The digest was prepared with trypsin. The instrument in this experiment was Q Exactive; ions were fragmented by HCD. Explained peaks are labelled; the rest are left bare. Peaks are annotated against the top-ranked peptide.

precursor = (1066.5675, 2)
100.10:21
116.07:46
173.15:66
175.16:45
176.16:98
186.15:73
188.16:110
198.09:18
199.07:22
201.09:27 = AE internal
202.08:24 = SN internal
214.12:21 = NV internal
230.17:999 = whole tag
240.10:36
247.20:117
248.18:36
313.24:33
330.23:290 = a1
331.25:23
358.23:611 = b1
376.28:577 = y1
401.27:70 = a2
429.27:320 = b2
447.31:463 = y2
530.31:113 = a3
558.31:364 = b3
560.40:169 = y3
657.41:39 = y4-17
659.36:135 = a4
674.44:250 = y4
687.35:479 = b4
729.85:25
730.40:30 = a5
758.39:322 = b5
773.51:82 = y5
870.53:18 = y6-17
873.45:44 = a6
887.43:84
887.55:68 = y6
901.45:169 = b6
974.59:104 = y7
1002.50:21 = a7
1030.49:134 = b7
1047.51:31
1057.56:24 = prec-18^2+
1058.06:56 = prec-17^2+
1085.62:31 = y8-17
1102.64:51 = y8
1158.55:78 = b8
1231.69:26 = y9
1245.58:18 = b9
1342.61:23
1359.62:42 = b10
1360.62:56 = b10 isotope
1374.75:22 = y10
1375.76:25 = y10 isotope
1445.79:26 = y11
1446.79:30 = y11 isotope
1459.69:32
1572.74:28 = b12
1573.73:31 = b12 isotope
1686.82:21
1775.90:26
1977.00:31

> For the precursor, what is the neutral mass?
By the relation M = (m/z − 1.00728) × 2, M is 2131.120 Da.

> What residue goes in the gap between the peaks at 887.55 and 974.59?
The gap amounts to 87.04; the matching residue is serine (S) at residue mass 87.03.

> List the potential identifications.
[TMT6plex]-QAEEAE[Methyl]EQSNVNLAK[TMT6plex] (high, 85%)

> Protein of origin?
Myosin-4 (Myh4, Q5SX39), residues 1885 to 1899 (other genes whose proteins hold it: 1).

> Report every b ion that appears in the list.
b1, b2, b3, b4, b5, b6, b7, b8, b9, b10 and b12.

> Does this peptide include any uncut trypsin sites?
No.